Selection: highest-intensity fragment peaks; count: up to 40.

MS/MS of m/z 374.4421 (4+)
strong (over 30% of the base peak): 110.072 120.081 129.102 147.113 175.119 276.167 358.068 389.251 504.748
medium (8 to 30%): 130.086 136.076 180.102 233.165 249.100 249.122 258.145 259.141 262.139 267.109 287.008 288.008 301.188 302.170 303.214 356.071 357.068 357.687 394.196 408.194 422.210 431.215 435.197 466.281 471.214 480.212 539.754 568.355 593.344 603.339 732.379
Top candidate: RYDKDHSGFLTR
Estimated confidence: 99%
Modified residues: none | Elemental formula: C65H99N21O20 | Intensity explained: 40% | Bond coverage: 6 of 11 | Source protein: EF-hand domain-containing protein (DPMN_067769, A0A9D3YXX2) | Protein positions: 99-110
Interpreted peaks:
ion	m/z
Imm-F	120.081
y2	276.167
y1	175.119
Imm-H	110.072
y3	389.251
b6^2+	408.194
b3	435.197
Imm-Y	136.076
b8-18^2+	471.214
y5	593.344
y2-17	259.141

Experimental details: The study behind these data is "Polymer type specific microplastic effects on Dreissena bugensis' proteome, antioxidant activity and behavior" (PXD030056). The sample was prepared from Dreissena rostriformis bugensis. Sample details: material: digestive gland. The protease used was trypsin. Instrument | Q Exactive HF-X.